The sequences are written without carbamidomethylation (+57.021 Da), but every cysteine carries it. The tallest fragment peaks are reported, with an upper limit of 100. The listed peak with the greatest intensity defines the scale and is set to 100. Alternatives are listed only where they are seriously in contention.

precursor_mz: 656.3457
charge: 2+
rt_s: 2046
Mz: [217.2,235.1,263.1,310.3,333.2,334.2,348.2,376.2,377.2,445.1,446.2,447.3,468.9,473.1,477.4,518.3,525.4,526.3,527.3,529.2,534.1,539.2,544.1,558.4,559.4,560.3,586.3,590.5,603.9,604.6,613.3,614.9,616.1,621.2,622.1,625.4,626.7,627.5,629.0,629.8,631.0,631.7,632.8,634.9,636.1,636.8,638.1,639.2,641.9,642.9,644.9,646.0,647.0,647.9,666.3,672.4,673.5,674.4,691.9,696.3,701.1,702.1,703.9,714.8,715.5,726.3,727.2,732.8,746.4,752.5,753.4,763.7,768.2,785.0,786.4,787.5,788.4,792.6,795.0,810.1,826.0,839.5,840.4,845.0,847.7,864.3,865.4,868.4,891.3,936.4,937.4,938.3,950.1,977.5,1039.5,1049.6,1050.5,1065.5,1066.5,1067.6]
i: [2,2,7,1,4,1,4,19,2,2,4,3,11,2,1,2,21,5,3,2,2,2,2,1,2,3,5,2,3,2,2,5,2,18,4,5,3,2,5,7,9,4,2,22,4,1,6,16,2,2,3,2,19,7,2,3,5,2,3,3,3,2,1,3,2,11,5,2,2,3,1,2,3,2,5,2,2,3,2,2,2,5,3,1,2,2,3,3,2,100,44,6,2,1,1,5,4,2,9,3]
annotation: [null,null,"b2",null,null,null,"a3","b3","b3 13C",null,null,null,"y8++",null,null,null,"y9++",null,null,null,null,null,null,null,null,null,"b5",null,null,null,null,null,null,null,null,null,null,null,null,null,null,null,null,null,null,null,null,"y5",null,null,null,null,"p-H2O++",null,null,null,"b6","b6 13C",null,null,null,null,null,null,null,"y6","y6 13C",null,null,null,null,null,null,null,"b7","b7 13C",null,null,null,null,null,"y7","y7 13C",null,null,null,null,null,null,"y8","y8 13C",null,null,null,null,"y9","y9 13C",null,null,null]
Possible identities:
* FDIPISIDTYK 0.99
Precursor mass error: +0.8 ppm | Matched intensity: 54% | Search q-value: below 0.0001 | Neutral mass: 1310.677 Da | Order not shown by the fragments: F1-D2, D8-K11

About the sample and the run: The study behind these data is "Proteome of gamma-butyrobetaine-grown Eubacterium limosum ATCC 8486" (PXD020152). Sample source (organism): Eubacterium limosum. Experimental condition: strain: ATCC 8486; genome: CP019962.1; material: cells; treatment: gamma-butyrobetaine as growth substrate; dose: 50 mM; medium: defined anaerobic low salt medium. Protease for the digest: trypsin. For these measurements the instrument was Orbitrap Fusion. Fragment tolerance: 0.5 m/z.